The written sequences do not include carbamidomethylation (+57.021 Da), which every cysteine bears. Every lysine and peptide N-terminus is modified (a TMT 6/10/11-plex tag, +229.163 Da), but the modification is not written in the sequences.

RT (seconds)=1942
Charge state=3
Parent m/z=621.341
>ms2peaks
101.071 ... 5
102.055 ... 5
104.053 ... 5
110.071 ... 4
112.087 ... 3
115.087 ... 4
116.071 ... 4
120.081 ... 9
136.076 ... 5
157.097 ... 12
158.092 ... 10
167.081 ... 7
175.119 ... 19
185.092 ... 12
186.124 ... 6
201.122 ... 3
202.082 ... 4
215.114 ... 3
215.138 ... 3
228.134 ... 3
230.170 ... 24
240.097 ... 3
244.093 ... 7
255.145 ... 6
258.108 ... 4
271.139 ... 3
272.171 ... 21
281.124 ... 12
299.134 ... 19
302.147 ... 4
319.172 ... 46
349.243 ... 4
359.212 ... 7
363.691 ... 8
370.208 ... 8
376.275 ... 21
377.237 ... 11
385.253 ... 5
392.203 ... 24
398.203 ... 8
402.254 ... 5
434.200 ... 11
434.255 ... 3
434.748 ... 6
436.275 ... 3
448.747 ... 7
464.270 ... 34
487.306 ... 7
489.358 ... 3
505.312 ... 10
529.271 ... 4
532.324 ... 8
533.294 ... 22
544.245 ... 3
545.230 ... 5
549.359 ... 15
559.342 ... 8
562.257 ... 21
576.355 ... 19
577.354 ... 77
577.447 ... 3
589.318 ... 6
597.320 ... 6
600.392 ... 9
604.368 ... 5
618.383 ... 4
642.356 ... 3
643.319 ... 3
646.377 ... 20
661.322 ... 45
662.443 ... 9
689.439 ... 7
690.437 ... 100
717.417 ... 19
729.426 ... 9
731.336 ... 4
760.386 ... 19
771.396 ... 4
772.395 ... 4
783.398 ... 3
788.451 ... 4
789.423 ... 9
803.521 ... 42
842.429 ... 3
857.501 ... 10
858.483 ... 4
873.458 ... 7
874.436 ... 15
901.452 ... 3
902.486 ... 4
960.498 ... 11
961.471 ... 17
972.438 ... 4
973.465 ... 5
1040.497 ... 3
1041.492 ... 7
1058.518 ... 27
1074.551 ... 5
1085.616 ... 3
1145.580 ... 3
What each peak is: 175.119: y1 +R; 272.171: y2 +P; 385.253: y3 +I; 532.324: y4 +F; 789.423: y6 +QE; 1074.551: y9 +GDL; 1145.580: y10 +A; 402.254: b2 +AT; 533.294: b3 +M; 646.377: b4 +I; 717.417: b5 +A; 788.451: b6 +A; 960.498: b8 +GD; 158.092: y1-NH3; 255.145: y2-NH3; 772.395: y6-NH3; 529.271: y9-NH3 2+; 618.383: a4; 101.071: imm Q; 102.055: imm E; 104.053: imm M; 112.087: imm R-NH3; 120.081: imm F; 230.170: whole tag
Ranking:
- ATMIAAGDLQEFIPR, 99%
Mods: only the fixed ones
Elemental formula: C80[13C]4H137N20[15N]O24S
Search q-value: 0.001
Protein: Anaphase-promoting complex subunit 1 (ANAPC1, A0A8V0ZB40)
Residues: 9-23
Stretches of unproven order: A1-T2, G7-D8, Q10-E11

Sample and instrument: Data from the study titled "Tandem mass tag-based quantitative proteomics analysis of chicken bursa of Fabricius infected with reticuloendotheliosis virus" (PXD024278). In terms of species, the sample is from Gallus gallus. Sample conditions: strain: specific-pathogen-free chicken; material: bursa of Fabricius; fraction: 5. The peptides result from digestion with trypsin. Acquisition: HCD on Q Exactive Plus.